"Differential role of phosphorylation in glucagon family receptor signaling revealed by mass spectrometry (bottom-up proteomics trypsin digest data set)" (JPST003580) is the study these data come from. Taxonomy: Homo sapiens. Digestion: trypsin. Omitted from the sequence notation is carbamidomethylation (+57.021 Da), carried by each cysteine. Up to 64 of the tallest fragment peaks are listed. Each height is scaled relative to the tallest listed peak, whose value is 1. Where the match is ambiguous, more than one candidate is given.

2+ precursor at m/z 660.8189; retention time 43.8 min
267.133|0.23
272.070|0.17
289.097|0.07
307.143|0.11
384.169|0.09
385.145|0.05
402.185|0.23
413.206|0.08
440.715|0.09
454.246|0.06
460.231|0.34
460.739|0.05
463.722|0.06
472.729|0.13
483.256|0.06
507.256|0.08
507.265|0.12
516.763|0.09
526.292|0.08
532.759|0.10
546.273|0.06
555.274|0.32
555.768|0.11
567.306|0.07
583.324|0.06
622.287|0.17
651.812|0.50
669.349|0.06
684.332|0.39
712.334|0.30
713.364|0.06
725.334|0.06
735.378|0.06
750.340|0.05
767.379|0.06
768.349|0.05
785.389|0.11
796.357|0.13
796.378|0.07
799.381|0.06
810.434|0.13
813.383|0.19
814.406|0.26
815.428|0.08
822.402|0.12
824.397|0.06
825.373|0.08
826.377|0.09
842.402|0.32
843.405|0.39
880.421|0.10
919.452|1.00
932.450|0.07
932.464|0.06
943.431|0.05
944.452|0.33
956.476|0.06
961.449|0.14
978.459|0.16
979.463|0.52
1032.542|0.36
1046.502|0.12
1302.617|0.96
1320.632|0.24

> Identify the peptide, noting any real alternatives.
QCLPSLDLSCK
Reliability: 99%
Other candidates: nothing close

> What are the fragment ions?
- 307.143: y2
- 507.256: y4
- 622.287: y5
- 735.378: y6
- 822.402: y7
- 919.452: y8
- 460.231: y8++
- 1032.542: y9
- 516.763: y9++
- 289.097: b2
- 402.185: b3
- 272.070: b2-NH3
- 384.169: b3-H2O
- 796.357: b7-H2O
- 651.812: precursor-H2O++
- 1320.632: precursor

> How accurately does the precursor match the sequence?
Referenced to the computed m/z of 660.8180, the error is +1.4 ppm.

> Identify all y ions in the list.
y2, y4, y5, y6, y7, y8 and y9.

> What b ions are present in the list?
b2 and b3.